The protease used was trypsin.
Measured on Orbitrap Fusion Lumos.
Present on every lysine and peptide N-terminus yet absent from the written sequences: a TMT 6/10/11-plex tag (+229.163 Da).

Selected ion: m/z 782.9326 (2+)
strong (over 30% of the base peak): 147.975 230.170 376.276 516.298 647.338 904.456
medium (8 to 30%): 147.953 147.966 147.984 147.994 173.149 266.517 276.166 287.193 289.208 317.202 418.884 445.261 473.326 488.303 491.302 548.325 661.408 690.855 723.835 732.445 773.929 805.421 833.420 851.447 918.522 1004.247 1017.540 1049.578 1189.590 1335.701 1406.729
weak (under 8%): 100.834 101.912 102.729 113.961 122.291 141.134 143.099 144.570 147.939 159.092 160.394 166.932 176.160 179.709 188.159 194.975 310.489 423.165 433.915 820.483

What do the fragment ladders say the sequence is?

Converting the precursor at m/z 782.9326 (2+) to neutral mass gives 1563.851 Da.

y series read C-terminus first; origin at water plus a proton (19.018):
y1 376.276: +357.258 = K(+229.16)
y2 491.302: +115.026 = D
y3 548.325: +57.023 = G
y4 661.408: +113.083 = L/I
y5 732.445: +71.037 = A
y6 918.522: +186.077 = W
From the final y ion to the whole peptide (MH+): 646.34 = an open gap

From the N-terminus, the b series, with one proton (1.007) as its origin:
b1 317.202: +316.195 = S with the terminal +229.16
b2 445.261: +128.059 = Q
b3 516.298: +71.037 = A
b4 647.338: +131.040 = M
b5 833.420: +186.082 = W
b6 904.456: +71.036 = A
b7 1017.540: +113.084 = L/I
b9 1189.590: +172.050 = a mass that would fit D + G
Difference between MH+ less water and the last b ion: 357.26 = K(+229.16)

Record: peptide SQAMWALGDK, matched; mass 1563.848 Da, calculated. The masses do not tell L from I, so that choice is not read from the ladders.

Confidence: near certain
Peak annotations: {"376.276": "y(1) +K", "491.302": "y(2) +D", "548.325": "y(3) +G", "661.408": "y(4) +L", "732.445": "y(5) +A", "918.522": "y(6) +W", "317.202": "b(1) +S", "445.261": "b(2) +Q", "516.298": "b(3) +A", "647.338": "b(4) +M", "833.420": "b(5) +W", "904.456": "b(6) +A", "1017.540": "b(7) +L", "1189.590": "b(9) +GD", "289.208": "a(1)", "488.303": "a(3)", "805.421": "a(5)", "773.929": "parent-H2O 2+", "159.092": "imm. W", "230.170": "tag ion"}